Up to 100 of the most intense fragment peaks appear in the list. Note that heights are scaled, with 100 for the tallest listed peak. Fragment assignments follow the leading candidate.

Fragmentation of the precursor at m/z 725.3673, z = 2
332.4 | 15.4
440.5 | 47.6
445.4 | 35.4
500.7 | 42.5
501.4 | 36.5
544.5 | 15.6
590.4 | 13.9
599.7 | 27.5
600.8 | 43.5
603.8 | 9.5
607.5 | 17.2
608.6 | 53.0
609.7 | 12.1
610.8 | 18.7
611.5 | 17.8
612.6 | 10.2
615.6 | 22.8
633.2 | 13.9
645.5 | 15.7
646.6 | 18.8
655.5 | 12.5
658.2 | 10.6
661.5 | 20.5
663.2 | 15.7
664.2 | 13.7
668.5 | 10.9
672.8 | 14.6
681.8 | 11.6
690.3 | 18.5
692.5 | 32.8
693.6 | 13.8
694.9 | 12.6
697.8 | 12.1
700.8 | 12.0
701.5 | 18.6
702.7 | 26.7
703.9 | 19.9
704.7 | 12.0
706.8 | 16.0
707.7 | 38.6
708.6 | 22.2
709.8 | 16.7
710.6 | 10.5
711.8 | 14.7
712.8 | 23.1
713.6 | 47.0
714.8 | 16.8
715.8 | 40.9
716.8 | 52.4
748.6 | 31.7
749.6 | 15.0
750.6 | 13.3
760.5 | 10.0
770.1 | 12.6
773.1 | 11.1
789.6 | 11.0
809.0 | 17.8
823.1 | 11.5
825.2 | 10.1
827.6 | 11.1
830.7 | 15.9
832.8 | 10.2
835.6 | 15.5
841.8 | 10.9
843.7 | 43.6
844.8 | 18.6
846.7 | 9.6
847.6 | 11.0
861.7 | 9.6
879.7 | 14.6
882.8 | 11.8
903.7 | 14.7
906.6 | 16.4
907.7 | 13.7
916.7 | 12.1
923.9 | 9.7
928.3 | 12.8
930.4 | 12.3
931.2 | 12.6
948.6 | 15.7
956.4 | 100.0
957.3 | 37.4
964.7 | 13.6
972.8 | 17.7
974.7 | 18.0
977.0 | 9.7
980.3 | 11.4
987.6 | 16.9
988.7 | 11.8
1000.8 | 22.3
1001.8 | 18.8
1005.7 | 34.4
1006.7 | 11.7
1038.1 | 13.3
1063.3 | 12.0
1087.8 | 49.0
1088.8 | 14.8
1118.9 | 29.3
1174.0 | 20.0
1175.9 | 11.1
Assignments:
  332.4 y3
  445.4 y4
  544.5 y5
  615.6 y6
  843.7 y8
  972.8 y9
  1087.8 y10
  608.6 y11 2+
  607.5 b5
  835.6 b7
  906.6 b8
  1005.7 b9
  590.4 b5-NH3
  987.6 b9-H2O
  716.8 parent-H2O 2+
  844.8 y8 isotope
  988.7 b9-H2O isotope
  1006.7 b9 isotope
  1088.8 y10 isotope
Hits:
* AYQDEIDAVLGQK: 99%
Mods: none
Chemical formula: C63H100N16O23
Calculated mass: 1448.7147 Da
Precursor error: +3.7 ppm
Intensity explained: 24%
Precursor neutral mass: 1448.720 Da
Residues the ladder does not order: A1-Y2, I6-D7, G11-K13

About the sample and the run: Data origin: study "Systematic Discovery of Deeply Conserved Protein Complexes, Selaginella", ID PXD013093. Sample source (organism): Selaginella moellendorffii. Experimental condition: run type: fraction series; material: green tissue; extract: native protein extract, size exclusion chromatography; fraction: SEC fraction 06. The enzyme used for digestion was trypsin. Tandem mass spectra were obtained on Orbitrap Fusion Lumos. Fragment tolerance: 0.5 m/z.